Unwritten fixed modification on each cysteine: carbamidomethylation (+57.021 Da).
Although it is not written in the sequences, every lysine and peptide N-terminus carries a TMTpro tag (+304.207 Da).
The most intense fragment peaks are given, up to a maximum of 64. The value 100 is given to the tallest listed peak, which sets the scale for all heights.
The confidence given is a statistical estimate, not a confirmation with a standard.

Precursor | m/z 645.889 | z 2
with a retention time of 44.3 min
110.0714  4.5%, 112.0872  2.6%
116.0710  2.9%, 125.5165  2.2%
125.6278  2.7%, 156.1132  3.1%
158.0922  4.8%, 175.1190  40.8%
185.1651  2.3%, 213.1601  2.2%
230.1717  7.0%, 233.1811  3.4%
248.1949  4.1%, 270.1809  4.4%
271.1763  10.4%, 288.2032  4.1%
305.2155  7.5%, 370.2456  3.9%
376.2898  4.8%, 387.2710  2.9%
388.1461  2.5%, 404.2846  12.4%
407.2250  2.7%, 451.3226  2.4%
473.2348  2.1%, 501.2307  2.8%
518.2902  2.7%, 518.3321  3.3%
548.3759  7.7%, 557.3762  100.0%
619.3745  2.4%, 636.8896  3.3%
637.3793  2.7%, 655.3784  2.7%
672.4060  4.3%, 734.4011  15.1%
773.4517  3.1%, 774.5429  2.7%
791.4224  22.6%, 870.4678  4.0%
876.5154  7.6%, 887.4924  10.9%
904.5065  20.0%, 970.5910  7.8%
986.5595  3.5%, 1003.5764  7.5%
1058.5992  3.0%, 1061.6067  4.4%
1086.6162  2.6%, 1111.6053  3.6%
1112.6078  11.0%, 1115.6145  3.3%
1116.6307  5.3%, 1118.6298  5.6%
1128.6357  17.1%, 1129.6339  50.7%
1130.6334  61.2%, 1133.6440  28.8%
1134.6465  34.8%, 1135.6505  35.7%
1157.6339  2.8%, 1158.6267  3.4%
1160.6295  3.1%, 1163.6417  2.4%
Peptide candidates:
* VNTDGLVLR | very high, 99%
Chemical formula: C50[13C]7H100N14[15N]2O17
Theoretical neutral mass: 1289.7628 Da
Intensity explained: 47%
Backbone bonds with an ion: 8 of 8
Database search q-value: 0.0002
Organism: Homo sapiens
Measured neutral mass: 1289.763 Da
Order not fixed by the main ion series: none
Marked peaks:
m/z 175.1190: y1
m/z 288.2032: y2
m/z 387.2710: y3
m/z 557.3762: y5
m/z 672.4060: y6
m/z 773.4517: y7
m/z 887.4924: y8
m/z 404.2846: b1
m/z 619.3745: b3
m/z 734.4011: b4
m/z 791.4224: b5
m/z 904.5065: b6
m/z 1003.5764: b7
m/z 158.0922: y1-NH3
m/z 271.1763: y2-NH3
m/z 370.2456: y3-NH3
m/z 655.3784: y6-NH3
m/z 870.4678: y8-NH3
m/z 376.2898: a1
m/z 876.5154: a6
m/z 636.8896: precursor-H2O²⁺
m/z 637.3793: precursor-NH3²⁺
m/z 185.1651: int(LV-CO)
m/z 213.1601: int(LV)
m/z 270.1809: int(GLV)
m/z 388.1461: int(NTDG)
m/z 112.0872: immonium R-NH3
m/z 305.2155: whole tag

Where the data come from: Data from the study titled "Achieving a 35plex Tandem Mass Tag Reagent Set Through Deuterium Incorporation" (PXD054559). Sampled organism(s): Homo sapiens. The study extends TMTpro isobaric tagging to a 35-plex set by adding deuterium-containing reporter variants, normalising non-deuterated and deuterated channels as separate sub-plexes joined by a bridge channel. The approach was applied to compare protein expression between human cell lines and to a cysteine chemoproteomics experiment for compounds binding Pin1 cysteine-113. Protease: trypsin. Peptides were fragmented with HCD.